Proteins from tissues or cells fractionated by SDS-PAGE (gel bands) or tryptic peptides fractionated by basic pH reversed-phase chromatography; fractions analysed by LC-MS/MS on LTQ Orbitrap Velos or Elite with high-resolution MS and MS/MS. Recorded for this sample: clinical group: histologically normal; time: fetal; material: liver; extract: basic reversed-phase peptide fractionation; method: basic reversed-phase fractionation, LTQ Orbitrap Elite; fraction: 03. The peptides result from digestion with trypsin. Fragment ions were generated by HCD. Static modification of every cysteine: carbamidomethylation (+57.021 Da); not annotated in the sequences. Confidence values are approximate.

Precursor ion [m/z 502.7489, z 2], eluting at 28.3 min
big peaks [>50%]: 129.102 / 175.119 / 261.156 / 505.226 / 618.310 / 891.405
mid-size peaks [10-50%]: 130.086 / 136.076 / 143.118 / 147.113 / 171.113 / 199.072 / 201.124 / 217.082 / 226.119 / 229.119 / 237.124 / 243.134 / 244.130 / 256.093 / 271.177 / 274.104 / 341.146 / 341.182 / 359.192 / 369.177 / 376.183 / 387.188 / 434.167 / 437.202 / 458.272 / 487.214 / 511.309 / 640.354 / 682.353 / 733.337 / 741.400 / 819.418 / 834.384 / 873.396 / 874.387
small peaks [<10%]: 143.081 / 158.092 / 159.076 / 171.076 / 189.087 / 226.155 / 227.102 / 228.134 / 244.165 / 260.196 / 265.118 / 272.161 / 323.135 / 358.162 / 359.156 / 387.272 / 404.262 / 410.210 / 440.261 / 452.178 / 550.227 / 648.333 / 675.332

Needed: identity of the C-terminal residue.
Lysine (K)

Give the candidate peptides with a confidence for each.
IGTDIQ[+0.9840]DNK [confident, 99%]

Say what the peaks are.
[(147.113, "y1"), (261.156, "y2"), (376.183, "y3"), (505.226, "y4"), (618.310, "y5"), (733.337, "y6"), (834.384, "y7"), (891.405, "y8"), (171.113, "b2"), (272.161, "b3"), (387.188, "b4"), (129.102, "y1-H2O"), (130.086, "y1-NH3"), (244.130, "y2-NH3"), (359.156, "y3-NH3"), (487.214, "y4-H2O"), (873.396, "y8-H2O"), (874.387, "y8-NH3"), (437.202, "y8-H2O++"), (369.177, "b4-H2O"), (143.118, "a2"), (244.165, "a3"), (359.192, "a4"), (159.076, "internal GT"), (189.087, "internal TD-CO"), (199.072, "internal TD-H2O"), (201.124, "internal DI-CO"), (217.082, "internal TD"), (229.119, "internal DI"), (243.134, "internal IQ[+0.9840]"), (256.093, "internal GTD-H2O"), (274.104, "internal GTD"), (358.162, "internal DIQ[+0.9840]")]

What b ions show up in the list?
b2, b3 and b4.